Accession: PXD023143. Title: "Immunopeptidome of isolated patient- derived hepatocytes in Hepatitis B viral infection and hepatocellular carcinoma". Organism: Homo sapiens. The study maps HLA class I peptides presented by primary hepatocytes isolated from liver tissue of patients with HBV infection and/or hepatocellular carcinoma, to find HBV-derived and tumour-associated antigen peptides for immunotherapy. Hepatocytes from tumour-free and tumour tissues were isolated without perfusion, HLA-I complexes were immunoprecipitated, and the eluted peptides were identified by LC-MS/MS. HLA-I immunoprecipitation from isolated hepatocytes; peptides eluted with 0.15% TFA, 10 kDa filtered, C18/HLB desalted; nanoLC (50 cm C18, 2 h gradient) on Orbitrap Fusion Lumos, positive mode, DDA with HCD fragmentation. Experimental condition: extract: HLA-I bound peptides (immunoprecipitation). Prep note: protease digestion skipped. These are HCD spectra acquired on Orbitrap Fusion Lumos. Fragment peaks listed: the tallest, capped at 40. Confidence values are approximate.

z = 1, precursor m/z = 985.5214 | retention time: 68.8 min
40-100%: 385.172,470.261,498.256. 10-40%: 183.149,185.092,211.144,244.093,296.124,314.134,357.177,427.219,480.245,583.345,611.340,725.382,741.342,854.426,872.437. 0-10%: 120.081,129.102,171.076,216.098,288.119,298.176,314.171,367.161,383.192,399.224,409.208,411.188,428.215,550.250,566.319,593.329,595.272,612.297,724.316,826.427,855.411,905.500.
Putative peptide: IPSEAINEL, 0.98
PTMs: none
Chemical formula: C43H72N10O16
Monoisotopic mass: 984.5128 Da
Error: +1.4 ppm
Explained intensity: 87%
Bond coverage: 8 of 8
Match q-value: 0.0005
From protein: Antithrombin-III (SERPINC1, P01008)
Position in protein: 234-242
Taxon: Homo sapiens
Order not shown by the fragments: none
Peak identities:
872.44 → y8
211.14 → b2 +IP
298.18 → b3 +S
427.22 → b4 +E
498.26 → b5 +A
611.34 → b6 +I
725.38 → b7 +N
854.43 → b8 +E
357.18 → y3-H2O
470.26 → y4-H2O
855.41 → y8-NH3
409.21 → b4-H2O
480.25 → b5-H2O
593.33 → b6-H2O
183.15 → a2
399.22 → a4
583.35 → a6
826.43 → a8
185.09 → int. PS
216.10 → int. NE-CO
244.09 → int. NE
288.12 → int. SEA
296.12 → int. PSE-H2O
314.13 → int. PSE
314.17 → int. EAI
385.17 → int. PSEA
428.22 → int. EAIN
612.30 → int. PSEAIN